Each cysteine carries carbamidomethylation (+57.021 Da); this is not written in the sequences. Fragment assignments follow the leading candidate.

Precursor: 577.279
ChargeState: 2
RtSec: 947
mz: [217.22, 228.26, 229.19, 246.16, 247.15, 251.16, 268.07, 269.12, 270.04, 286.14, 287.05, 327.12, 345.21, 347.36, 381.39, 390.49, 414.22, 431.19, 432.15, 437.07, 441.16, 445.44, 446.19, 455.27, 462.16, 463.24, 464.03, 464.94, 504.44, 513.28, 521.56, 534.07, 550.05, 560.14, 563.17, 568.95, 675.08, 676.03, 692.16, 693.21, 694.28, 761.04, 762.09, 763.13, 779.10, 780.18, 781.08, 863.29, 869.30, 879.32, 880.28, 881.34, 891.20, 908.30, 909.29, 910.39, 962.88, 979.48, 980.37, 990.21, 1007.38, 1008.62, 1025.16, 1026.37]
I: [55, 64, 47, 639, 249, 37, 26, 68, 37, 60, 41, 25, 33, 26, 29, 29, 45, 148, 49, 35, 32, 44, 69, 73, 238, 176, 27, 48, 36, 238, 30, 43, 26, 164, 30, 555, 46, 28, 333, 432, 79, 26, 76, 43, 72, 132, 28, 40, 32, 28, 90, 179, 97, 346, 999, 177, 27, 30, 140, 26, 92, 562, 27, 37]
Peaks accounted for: y_2 = 246.16; b_2-H2O = 268.07; b_2-NH3 = 269.12; b_2 = 286.14; b_3 = 414.22; y_4 = 462.16; b_4-NH3 or y_5-NH3 = 560.14; b_5 = 692.16; a_7 = 880.28; b_7-NH3 = 891.20; b_7 = 908.30; b_8 = 1007.38
Top candidate: ERQYDSEVK
P(correct): 0.95
Other possibilities: none found
Mods: none
Share of listed intensity explained: 28%
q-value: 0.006
Stretches of unproven order: E1-R2, Y4-D5, S6-E7

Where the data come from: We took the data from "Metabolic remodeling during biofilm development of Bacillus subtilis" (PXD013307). The sample comes from Bacillus subtilis subsp. subtilis NCIB 3610 = ATCC 6051 = DSM 10. Sample conditions: strain: NCIB 3610; material: pellicle biofilm cells; time: 32 h. The sample was digested using trypsin. Frag. method: HCD. Fragment m/z values are accurate only to about 0.5.